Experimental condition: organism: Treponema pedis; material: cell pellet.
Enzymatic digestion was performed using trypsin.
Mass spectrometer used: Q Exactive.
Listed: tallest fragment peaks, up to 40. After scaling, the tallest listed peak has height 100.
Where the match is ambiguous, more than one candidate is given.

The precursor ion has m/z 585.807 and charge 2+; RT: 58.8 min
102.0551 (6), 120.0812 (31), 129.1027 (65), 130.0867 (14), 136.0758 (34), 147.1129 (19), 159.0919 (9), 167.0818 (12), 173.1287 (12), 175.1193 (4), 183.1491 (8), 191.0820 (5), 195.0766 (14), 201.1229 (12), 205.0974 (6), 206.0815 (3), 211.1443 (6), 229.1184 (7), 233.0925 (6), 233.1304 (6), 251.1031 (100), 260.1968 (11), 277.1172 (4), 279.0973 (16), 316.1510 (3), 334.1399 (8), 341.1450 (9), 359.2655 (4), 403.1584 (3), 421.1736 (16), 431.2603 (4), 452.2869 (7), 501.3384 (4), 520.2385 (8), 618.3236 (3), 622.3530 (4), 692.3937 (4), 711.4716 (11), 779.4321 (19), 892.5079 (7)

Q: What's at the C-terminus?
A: Residue: lysine (K).

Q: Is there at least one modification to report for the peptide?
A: No, nothing to report.

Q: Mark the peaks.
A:
ion	m/z
y1 +K	147.1129
y2 +I	260.1968
y3 +V	359.2655
y6 +GFE	692.3937
y7 +S	779.4321
y8 +L	892.5079
b2 +DY	279.0973
y1-H2O	129.1027
y1-NH3	130.0867
a2	251.1031
int. LS-CO	173.1287
int. LS	201.1229
int. GF	205.0974
int. EV	229.1184
int. FE	277.1172
int. GFE	334.1399
int. SGFE	421.1736
imm(E)	102.0551
imm(F)	120.0812
imm(Y)	136.0758

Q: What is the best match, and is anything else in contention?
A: DYLSGFEVIK (confidence 99%)

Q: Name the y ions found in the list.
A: y1, y2, y3, y6, y7 and y8.

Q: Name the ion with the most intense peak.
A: m/z 251.1031 is due to a2, that is, the first 2 residues (DY), charge 1+, minus CO.